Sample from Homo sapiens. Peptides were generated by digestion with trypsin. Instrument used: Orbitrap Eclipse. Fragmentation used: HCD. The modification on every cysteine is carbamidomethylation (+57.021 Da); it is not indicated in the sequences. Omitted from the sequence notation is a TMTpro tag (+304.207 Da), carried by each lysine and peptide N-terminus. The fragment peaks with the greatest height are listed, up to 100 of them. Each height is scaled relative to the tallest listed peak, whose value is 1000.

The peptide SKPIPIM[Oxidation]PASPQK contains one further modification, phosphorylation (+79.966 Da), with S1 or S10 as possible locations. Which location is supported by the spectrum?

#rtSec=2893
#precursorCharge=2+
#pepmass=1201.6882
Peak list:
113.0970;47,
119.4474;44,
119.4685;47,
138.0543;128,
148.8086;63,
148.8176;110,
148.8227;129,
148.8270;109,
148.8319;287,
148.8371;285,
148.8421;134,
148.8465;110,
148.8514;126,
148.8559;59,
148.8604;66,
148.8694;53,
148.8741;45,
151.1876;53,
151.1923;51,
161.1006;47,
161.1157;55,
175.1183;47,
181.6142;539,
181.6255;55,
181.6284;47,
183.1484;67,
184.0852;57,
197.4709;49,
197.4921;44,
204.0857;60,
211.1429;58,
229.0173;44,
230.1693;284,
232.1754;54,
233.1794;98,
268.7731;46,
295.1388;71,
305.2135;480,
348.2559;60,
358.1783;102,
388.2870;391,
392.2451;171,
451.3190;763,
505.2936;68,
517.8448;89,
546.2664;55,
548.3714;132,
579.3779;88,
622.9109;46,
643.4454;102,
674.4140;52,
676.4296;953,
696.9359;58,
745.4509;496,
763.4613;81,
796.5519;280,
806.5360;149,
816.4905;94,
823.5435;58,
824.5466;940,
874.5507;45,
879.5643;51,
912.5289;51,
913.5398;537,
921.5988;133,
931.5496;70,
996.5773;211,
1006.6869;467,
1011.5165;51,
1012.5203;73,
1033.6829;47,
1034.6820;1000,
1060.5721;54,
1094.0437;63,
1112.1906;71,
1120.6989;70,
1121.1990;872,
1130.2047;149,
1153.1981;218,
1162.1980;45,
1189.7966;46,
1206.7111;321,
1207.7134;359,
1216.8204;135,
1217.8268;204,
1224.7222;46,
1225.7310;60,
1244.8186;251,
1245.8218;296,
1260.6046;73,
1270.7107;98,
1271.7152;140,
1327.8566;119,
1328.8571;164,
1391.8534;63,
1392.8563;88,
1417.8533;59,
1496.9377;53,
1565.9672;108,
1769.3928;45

The peptide is SKPIPIM[Oxidation]PAS[Phospho]PQK; the site is S10. Take b2 at 824.5466, b4 at 1034.6820 and b6 at 1244.8186: this evidence fits S10 and not S1.

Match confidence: secure, 99%
Interpreted peaks:
305.21,intact tag
358.18,internal PIM[Oxidation]
392.25,b1
451.32,y1
579.38,y2
622.91,b6^2+
643.45,internal KPI
676.43,y3
745.45,y4-98
796.55,a2
806.54,b2-18
816.49,y5-98
824.55,b2
913.54,y6-98
921.60,b3
1006.69,a4
1011.52,y6
1034.68,b4
1060.57,y7-98
1216.82,a6
1244.82,b6
1245.82,b6 iso1
1270.71,y9-98
1271.72,y9-98 iso1
1327.86,b7-64
1328.86,b7-64 iso1
1391.85,b7
1392.86,b7 iso1